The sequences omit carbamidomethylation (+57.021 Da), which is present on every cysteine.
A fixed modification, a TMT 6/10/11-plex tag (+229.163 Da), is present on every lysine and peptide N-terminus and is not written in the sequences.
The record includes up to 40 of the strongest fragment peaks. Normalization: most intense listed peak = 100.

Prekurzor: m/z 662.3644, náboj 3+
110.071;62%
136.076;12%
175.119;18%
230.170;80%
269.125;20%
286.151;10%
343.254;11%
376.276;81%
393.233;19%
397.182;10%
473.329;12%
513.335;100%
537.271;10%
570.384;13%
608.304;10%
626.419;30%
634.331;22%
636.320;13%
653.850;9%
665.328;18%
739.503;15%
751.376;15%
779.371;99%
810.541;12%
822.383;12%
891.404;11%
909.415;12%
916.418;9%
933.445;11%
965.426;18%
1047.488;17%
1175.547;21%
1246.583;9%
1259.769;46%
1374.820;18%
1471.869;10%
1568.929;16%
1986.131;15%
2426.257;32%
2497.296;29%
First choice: FCAGNPGNQALLHK
Match confidence: high
Mods: only the fixed ones
Intensity explained: 64%
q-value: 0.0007
Source protein: Inositol 1,4,5-trisphosphate-gated calcium channel ITPR3 (ITPR3, Q14573)
Species: Homo sapiens
Precursor neutral mass: 1984.071 Da
Peaks accounted for: 110.071 imm(H); 230.170 whole tag; 269.125 int(GNP); 376.276 y1; 397.182 int(PGNQ); 513.335 y2; 537.271 b2; 608.304 b3; 626.419 y3; 665.328 b4; 739.503 y4; 751.376 a5; 779.371 b5; 810.541 y5; 916.418 b7-NH3; 933.445 b7; 1047.488 b8; 1175.547 b9; 1246.583 b10

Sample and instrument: Sample species: Homo sapiens. Conditions of this sample: material: esophageal biopsy; multiplexed: Barrett's esophagus, paired adjacent normal and non-Barrett's control biopsies. Proteins were digested with trypsin. Source instrument: Q Exactive HF-X. Where isotope peaks gave a fragment's charge, it was converted to its singly charged m/z.